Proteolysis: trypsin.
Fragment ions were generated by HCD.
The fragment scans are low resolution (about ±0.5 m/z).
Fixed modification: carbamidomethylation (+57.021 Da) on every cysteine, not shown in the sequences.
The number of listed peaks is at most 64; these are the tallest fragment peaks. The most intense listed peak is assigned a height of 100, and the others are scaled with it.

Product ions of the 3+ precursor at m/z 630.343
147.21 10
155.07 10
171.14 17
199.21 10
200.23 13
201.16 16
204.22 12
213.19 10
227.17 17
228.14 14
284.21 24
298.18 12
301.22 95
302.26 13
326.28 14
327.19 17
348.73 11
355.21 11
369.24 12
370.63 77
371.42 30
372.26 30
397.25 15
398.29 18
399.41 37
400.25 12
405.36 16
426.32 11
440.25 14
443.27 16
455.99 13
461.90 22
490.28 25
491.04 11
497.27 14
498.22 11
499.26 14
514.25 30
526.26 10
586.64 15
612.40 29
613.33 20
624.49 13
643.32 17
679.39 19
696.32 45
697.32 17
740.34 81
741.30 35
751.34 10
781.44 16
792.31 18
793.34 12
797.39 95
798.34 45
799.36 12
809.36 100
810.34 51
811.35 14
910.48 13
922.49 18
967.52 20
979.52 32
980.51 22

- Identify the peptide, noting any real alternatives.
  * LPGEGNAGLLGLGPEAAAPGK	very high, 99%

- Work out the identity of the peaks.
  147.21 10 y1
155.07 10 unknown
171.14 17 unknown
199.21 10 unknown
200.23 13 unknown
201.16 16 unknown
204.22 12 y2
213.19 10 unknown
227.17 17 unknown
228.14 14 unknown
284.21 24 unknown
298.18 12 unknown
301.22 95 y3
302.26 13 unknown
326.28 14 unknown
327.19 17 unknown
348.73 11 unknown
355.21 11 y4-NH3
369.24 12 a4
370.63 77 y8 2+
371.42 30 unknown
372.26 30 y4
397.25 15 b4
398.29 18 unknown
399.41 37 y9 2+
400.25 12 unknown
405.36 16 unknown
426.32 11 unknown
440.25 14 unknown
443.27 16 y5
455.99 13 y10 2+
461.90 22 b10 2+
490.28 25 b11 2+
491.04 11 unknown
497.27 14 y6-NH3
498.22 11 unknown
499.26 14 unknown
514.25 30 y6
526.26 10 unknown
586.64 15 unknown
612.40 29 unknown
613.33 20 unknown
624.49 13 unknown
643.32 17 y7
679.39 19 b15-H2O 2+ or b8-NH3
696.32 45 b8
697.32 17 b8 iso1
740.34 81 y8
741.30 35 y8 iso1
751.34 10 unknown
781.44 16 a9
792.31 18 unknown
793.34 12 unknown
797.39 95 y9
798.34 45 y9 iso1
799.36 12 unknown
809.36 100 b9
810.34 51 b9 iso1
811.35 14 unknown
910.48 13 y10
922.49 18 b10
967.52 20 y11
979.52 32 b11
980.51 22 b11 iso1

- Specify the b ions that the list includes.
  b4, b8, b9, b10 and b11.

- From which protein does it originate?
  Bromodomain-containing protein 2 (Brd2, Q7JJ13), residues 10 to 30.